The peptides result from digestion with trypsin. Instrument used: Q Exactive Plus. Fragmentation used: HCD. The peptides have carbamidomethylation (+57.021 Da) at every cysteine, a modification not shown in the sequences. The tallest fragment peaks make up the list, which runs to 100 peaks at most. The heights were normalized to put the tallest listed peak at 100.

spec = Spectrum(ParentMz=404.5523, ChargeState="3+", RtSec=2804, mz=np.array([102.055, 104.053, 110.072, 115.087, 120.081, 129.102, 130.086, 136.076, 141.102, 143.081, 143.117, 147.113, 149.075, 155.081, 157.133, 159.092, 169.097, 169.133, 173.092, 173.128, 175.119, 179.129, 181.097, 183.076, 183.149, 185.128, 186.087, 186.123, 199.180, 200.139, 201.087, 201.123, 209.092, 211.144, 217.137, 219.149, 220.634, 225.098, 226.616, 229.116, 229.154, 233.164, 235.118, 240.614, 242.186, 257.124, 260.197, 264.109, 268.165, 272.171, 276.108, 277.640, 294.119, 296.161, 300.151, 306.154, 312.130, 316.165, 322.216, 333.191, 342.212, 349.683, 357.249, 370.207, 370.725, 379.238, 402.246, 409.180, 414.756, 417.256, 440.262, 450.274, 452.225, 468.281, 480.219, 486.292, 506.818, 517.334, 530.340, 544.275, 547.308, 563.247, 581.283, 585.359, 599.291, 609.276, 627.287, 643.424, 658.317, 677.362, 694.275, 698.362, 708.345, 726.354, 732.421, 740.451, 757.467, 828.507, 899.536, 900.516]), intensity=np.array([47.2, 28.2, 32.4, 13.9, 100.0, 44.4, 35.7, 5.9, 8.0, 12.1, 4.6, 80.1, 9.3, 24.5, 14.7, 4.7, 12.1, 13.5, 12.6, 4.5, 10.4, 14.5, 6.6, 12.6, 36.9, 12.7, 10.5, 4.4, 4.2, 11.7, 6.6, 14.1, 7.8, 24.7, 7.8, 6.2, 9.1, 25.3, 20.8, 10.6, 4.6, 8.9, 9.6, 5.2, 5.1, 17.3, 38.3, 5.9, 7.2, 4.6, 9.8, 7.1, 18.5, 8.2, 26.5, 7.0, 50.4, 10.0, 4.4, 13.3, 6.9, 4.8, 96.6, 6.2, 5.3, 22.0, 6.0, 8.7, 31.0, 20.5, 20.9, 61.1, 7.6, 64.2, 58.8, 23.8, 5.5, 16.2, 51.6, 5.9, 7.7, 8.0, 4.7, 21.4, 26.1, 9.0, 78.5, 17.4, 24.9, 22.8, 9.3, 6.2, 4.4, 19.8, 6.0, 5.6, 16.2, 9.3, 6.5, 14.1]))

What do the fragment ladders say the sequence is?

The precursor at m/z 404.5523 with charge 3+ has a neutral mass of 1210.635 Da.

y ladder, read from the C-terminal end, beginning with water plus a proton (19.018):
y1 147.113: +128.095 = K
y2 260.197: +113.084 = L/I
y3 357.249: +97.052 = P
y4 486.292: +129.043 = E
y5 585.359: +99.067 = V
y6 732.421: +147.062 = F
y8 900.516: +168.095 = a gap that could be A + P
From the final y ion to the full peptide (MH+): 311.13 = an unread stretch

Beginning at a proton (1.007), read the b ions from the N-terminus:
b(n) 312.130: +311.123 = an unread stretch
b(n) 409.180: +97.050 = P
b(n) 480.219: +71.039 = A
b(n) 627.287: +147.068 = F
b(n) 726.354: +99.067 = V

These singly charged ions give only part of the sequence: (311.123 Da)PAFVEPLK. Each L may be isoleucine.

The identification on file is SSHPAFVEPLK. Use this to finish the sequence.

311.123 = SSH (calculated 311.123)
Total: 1210.635 Da calculated, 1210.635 Da from the precursor.

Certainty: high
Assignments: 102.055 (imm. E); 110.072 (imm. H); 120.081 (imm. F); 129.102 (y1-H2O); 130.086 (y1-NH3); 141.102 (int. PA-CO); 147.113 (y1); 169.097 (int. PA); 179.129 (y3++); 183.149 (int. PL-CO); 201.123 (int. VE-CO); 211.144 (int. PL); 225.098 (int. SH); 229.116 (int. VE); 235.118 (int. HP); 240.614 (b5++); 242.186 (y2-H2O); 260.197 (y2); 294.119 (b3-H2O); 306.154 (int. HPA); 312.130 (b3); 316.165 (int. PAF); 357.249 (y3); 409.180 (b4); 452.225 (a5); 468.281 (y4-H2O); 480.219 (b5); 486.292 (y4); 544.275 (int. PAFVE); 585.359 (y5); 599.291 (a6); 609.276 (b6-H2O); 627.287 (b6); 698.362 (a7); 708.345 (b7-H2O); 726.354 (b7); 732.421 (y6); 900.516 (y8)